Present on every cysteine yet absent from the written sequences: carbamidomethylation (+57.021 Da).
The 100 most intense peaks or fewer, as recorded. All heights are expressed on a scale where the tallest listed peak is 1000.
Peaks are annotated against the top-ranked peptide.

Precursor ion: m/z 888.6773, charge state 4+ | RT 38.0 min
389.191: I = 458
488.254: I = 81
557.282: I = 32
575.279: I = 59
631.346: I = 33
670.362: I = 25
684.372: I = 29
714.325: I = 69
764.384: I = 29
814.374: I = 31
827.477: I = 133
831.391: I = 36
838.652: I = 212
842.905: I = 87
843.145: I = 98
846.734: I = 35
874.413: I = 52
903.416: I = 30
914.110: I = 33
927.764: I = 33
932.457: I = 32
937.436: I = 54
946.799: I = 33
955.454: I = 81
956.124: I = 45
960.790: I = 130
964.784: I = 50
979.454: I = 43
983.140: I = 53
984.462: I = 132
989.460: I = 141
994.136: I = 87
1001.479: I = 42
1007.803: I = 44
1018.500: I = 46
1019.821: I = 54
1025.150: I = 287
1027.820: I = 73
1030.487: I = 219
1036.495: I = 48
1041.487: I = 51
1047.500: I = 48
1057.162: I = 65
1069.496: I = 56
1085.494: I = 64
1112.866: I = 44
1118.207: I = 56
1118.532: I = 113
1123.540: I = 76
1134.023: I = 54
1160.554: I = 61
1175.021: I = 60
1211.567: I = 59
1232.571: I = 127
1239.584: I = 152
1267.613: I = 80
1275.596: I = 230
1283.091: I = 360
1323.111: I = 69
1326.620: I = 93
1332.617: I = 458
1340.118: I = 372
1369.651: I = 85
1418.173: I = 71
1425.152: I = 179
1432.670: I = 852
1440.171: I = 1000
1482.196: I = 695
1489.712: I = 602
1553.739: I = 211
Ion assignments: none made
Top candidate: no confident match
Neutral mass: 3550.680 Da

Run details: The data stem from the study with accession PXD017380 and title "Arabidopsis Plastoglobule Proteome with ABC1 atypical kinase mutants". Taxonomy: Arabidopsis thaliana. Conditions of this sample: strain: Col-0; time: 2.5 weeks growth; medium: soil, 16 hour photoperiod. The protease here was trypsin. Mass spectrometer used: Q Exactive.